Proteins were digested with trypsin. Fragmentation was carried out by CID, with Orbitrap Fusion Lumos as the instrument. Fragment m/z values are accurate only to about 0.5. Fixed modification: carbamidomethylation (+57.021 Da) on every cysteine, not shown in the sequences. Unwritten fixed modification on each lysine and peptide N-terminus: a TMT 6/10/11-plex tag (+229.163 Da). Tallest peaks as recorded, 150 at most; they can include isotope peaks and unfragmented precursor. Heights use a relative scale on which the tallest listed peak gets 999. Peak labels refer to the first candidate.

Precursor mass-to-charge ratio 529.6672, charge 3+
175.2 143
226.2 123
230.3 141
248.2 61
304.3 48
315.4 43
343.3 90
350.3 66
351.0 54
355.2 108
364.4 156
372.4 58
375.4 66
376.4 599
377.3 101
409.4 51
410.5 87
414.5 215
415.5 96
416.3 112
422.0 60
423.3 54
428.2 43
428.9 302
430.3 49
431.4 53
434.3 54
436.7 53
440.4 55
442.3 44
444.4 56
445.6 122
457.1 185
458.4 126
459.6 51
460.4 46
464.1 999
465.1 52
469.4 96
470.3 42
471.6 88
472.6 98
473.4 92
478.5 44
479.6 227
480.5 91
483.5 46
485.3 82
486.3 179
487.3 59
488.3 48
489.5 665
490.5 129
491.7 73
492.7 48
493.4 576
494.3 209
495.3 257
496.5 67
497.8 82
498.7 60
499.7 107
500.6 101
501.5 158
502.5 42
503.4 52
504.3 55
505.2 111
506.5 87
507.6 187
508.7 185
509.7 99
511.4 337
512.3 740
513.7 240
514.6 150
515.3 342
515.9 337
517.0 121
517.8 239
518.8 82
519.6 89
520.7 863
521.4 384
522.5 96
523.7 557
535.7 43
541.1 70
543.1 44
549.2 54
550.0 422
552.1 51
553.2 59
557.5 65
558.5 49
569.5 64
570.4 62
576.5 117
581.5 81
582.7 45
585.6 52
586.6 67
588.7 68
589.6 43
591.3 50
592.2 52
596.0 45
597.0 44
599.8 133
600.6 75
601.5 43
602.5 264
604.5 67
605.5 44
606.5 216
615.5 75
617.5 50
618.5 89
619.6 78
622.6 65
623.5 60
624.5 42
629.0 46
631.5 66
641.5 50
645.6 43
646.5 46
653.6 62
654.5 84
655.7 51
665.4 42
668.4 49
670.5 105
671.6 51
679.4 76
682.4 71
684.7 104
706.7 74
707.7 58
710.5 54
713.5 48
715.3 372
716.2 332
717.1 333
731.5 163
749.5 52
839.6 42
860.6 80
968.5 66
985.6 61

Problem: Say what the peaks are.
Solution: y1 376.4, y2 489.5, y3 602.5, y4 731.5, y5 860.6, y6(2+) 495.3, b4(2+) 364.4, b5(2+) 428.9, b6 985.6, b6(2+) 493.4, b7(2+) 550.0, b8(2+) 606.5, b3-NH3 581.5, parent-H2O(3+) 523.7, y1 iso1 377.3, y2 iso1 490.5

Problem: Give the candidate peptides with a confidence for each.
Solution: RLVEEELLK (near certain, 99%)

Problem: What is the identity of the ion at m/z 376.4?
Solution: m/z 376.4 is labelled y1, which refers to the last residue (K), charge 1+.

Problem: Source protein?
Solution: HIRA-interacting protein 3 (HIRIP3, Q9BW71), residues 52 to 60.

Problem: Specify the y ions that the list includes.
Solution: y1, y2, y3, y4, y5 and y6.

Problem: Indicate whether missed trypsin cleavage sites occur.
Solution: Yes, 1; the enzyme did not cut after R1.